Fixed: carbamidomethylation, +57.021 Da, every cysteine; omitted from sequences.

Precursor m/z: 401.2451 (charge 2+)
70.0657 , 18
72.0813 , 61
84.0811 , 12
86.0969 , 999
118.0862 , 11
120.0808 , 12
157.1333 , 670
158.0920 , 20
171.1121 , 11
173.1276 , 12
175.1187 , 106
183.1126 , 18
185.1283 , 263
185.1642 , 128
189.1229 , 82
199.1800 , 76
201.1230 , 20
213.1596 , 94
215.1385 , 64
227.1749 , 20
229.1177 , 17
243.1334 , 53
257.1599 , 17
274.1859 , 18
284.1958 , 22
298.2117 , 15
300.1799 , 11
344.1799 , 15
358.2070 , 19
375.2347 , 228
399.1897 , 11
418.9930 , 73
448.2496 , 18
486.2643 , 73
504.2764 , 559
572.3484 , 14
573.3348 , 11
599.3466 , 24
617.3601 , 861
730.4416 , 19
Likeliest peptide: ALIETVR
Probability: 0.80
Alternative assignments: ALLETVR (confidence 0.20)
The sequence fits with Ile and with Leu.
Labelled peaks for the leading candidate:
175.12 y(1)
274.19 y(2)
375.23 y(3)
504.28 y(4)
617.36 y(5)
730.44 y(6)
185.13 b(2)
298.21 b(3)
158.09 y(1)-17
257.16 y(2)-17
358.21 y(3)-17
486.26 y(4)-18
599.35 y(5)-18
300.18 y(5)-18(2+)
157.13 a(2)
173.13 int TV-28
183.11 int TV-18
199.18 int LI-28
201.12 int TV
215.14 int IE-28
227.17 int LI
243.13 int IE
344.18 int IET
72.08 immonium V
86.10 immonium L/I

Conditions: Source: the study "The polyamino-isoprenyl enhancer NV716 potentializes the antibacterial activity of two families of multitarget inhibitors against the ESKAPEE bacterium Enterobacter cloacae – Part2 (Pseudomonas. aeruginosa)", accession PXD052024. The origin of the sample is Pseudomonas aeruginosa BWHPSA046. The sample: strain: PAO1; material: total cell lysate; extract: streptavidin enrichment of desthiobiotin-clicked proteins. The peptides result from digestion with trypsin. MS/MS acquired on Q Exactive Plus. The software merged each recognised isotope cluster into one peak at charge 1.